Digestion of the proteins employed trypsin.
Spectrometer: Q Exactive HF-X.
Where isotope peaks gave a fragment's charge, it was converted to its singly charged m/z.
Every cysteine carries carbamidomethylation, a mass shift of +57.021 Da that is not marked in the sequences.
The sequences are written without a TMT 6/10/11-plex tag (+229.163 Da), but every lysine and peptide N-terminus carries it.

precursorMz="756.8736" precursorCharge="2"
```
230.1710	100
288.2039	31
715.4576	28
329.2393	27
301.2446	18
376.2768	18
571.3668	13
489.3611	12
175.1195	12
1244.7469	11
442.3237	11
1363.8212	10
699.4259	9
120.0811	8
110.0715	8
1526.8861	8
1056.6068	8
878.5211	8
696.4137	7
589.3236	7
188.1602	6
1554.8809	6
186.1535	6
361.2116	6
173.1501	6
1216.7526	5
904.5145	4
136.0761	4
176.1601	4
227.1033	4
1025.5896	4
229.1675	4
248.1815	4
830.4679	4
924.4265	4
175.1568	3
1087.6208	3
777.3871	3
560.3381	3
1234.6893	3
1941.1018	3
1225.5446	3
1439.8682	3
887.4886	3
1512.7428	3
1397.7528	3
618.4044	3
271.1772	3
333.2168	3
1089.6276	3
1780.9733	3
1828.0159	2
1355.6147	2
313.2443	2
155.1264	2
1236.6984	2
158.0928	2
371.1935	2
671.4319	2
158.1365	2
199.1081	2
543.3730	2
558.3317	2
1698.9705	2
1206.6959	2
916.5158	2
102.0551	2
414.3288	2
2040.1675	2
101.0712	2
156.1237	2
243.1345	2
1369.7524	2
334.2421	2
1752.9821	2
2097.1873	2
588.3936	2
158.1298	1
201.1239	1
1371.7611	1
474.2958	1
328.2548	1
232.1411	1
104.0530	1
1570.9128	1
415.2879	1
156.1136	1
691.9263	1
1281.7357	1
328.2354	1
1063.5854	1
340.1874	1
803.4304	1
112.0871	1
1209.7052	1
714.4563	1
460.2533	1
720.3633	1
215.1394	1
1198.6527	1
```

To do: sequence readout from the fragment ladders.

Neutral precursor mass: 1511.733 Da, from m/z 756.8736 at charge 2+.

y series, read from the C-terminus, beginning at water plus a proton (19.018):
y1 175.1195: +156.1017 = R
y2 288.2039: +113.0844 = L/I
y4 460.2533: +172.0494 = a gap that may be D + G (this step gives no order)
y(n) 924.4265: +464.1732 = an open gap
Taking the last y ion from MH+ leaves 588.31 = an open gap

In the b series, reading runs from the N-terminus and begins at a proton (1.007):
b1 361.2116: +360.2043 = M with the terminal +229.16
b2 474.2958: +113.0842 = L/I
b3 589.3236: +115.0278 = D
b4 720.3633: +131.0397 = M
b5 777.3871: +57.0238 = G
b(n) 1225.5446: +448.1575 = an open gap
From: last b ion; to: whole peptide (MH+ - H2O); difference: 269.18 = a gap that may be L/I + R (this step gives no order)

Between the cleavages of b 777.3871 and y 460.2533, by the precursor mass: 276.11 = a gap that may be E + F (this step gives no order)

Reading, N- to C-terminus: MLDMG[276.11][172.0494]LR (unresolved stretches are given as masses). Leu and Ile weigh the same, so both are written L.

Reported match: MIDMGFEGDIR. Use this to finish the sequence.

FE weighs 276.111, for the gap of 276.11.
GD weighs 172.048, for the gap of 172.0494.
Peptide mass: 1511.732 Da (calculated).

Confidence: 99%
Peak annotations:
* 175.1195 = y1 +R
* 288.2039 = y2 +I
* 460.2533 = y4 +GD
* 924.4265 = y8
* 361.2116 = b1 +M
* 474.2958 = b2 +I
* 589.3236 = b3 +D
* 720.3633 = b4 +M
* 777.3871 = b5 +G
* 1225.5446 = b9
* 158.0928 = y1-NH3
* 271.1772 = y2-NH3
* 333.2168 = a1
* 1512.7428 = parent
* 102.0551 = Imm-E
* 104.0530 = Imm-M
* 112.0871 = Imm-R-NH3
* 120.0811 = Imm-F
* 230.1710 = tag ion